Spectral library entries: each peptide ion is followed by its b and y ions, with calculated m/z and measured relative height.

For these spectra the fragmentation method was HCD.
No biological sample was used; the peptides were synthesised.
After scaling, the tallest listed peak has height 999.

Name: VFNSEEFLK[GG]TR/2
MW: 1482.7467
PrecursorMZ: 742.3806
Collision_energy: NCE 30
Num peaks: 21
175.1190 150 y1
247.1441 529 b2
276.1666 380 y2
361.1870 220 b3
448.2191 70 b4
518.3045 579 y3
562.2908 90 y8++
577.2617 40 b5
619.3122 150 y9++
631.3886 529 y4
692.8464 160 y10++
706.3043 60 b6
778.4570 789 y5
853.3727 30 b7
907.4996 999 y6
966.4567 10 b8
1036.5422 609 y7
1123.5742 849 y8
1208.5946 20 b9
1237.6172 949 y9
1384.6855 60 y10

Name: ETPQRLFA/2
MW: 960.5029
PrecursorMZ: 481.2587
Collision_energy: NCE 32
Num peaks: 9
231.0975 80 b2
237.1234 90 y2
366.2136 799 y6++
416.7374 20 y7++
506.3085 140 y4
612.3100 30 b5
634.3671 280 y5
725.3940 20 b6
731.4199 999 y6

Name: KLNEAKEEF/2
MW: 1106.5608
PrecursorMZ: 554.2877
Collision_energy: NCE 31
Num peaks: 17
166.0863 789 y1
242.1863 210 b2
295.1288 105 y2
356.2292 105 b3
407.2269 316 b7++
424.1714 105 y3
471.7482 947 b8++
485.2718 158 b4
552.2664 473 y4
556.3090 683 b5
623.3035 526 y5
684.4039 421 b6
752.3461 210 y6
813.4465 368 b7
866.3890 999 y7
942.4891 210 b8
979.4731 683 y8

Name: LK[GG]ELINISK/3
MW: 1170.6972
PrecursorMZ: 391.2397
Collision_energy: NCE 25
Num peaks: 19
147.1128 90 y1
178.6183 20 b2++
231.1396 40 y4++
234.1448 509 y2
243.1396 50 b3++
287.6816 40 y5++
299.6816 30 b4++
347.2289 220 y3
356.2292 110 b2
413.2451 10 b6++
461.2718 999 y4
485.2718 320 b3
529.8138 60 y8++
574.3559 280 y5
598.3559 809 b4
687.4399 90 y6
711.4399 110 b5
816.4825 60 y7
825.4828 40 b6

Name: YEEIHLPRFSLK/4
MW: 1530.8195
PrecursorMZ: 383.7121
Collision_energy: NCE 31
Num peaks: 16
147.1128 538 y1
260.1969 77 y2
293.1132 154 b2
333.2029 384 y8+++
370.8976 115 y9+++
374.2292 807 y6++
422.1558 154 b3
430.7713 692 y7++
456.9260 38 y11+++
494.2973 77 y4
499.3007 768 y8++
555.8428 154 y9++
620.3641 154 y10++
672.2988 38 b5
747.4512 999 y6
860.5353 269 y7

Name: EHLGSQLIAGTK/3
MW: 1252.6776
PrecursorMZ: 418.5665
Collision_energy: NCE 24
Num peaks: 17
147.1128 140 y1
188.6132 20 y4++
245.1552 90 y5++
248.1605 80 y2
262.6268 20 b5++
267.1088 70 b2
305.1819 260 y3
326.6561 80 b6++
376.2191 999 y4
380.1928 70 b3
383.1981 50 b7++
437.2143 40 b4
489.3031 719 y5
524.2463 80 b5
602.3872 270 y6
652.3049 460 b6
765.3890 420 b7

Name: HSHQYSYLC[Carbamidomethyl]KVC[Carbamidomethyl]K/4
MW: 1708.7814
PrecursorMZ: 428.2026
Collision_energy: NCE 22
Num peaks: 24
136.0755 260 imm. Y
147.1128 50 y1
181.5822 370 b3++
225.0982 60 b2
245.6115 719 b4++
307.1435 80 y2
327.1432 370 b5++
362.1571 539 b3
370.6592 220 b6++
404.2144 50 y6++
406.2119 490 y3
450.2178 240 y10+++
452.1908 370 b7++
485.7461 210 y7++
490.2157 110 b4
508.7329 270 b8++
524.9148 380 y12+++
529.2621 999 y8++
534.3068 240 y4
610.7938 919 y9++
674.8231 270 y10++
694.3375 200 y5
807.4216 60 y6
903.3744 100 b7

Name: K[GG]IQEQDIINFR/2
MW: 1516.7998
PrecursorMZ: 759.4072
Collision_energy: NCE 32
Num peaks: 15
175.1190 80 y1
322.1874 80 y2
356.2292 140 b2
371.1981 220 b5++
436.2303 190 y3
484.2878 150 b3
549.3143 170 y4
613.3304 60 b4
662.3984 290 y5
777.4254 210 y6
856.4159 30 b6
905.4839 290 y7
1034.5265 500 y8
1162.5851 999 y9
1275.6692 190 y10

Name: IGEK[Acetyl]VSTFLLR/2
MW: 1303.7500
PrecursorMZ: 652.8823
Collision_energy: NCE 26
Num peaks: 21
171.1128 60 b2
175.1190 100 y1
288.2030 90 y2
300.1554 130 b3
401.2871 80 y3
470.2609 310 b4
503.3082 140 y8++
548.3555 100 y4
567.8295 160 y9++
569.3293 240 b5
596.3402 180 y10++
649.4032 140 y5
656.3614 30 b6
736.4352 999 y6
835.5036 609 y7
904.4775 20 b8
1005.6091 180 y8
1017.5615 30 b9
1130.6456 20 b10
1134.6517 40 y9
1191.6732 140 y10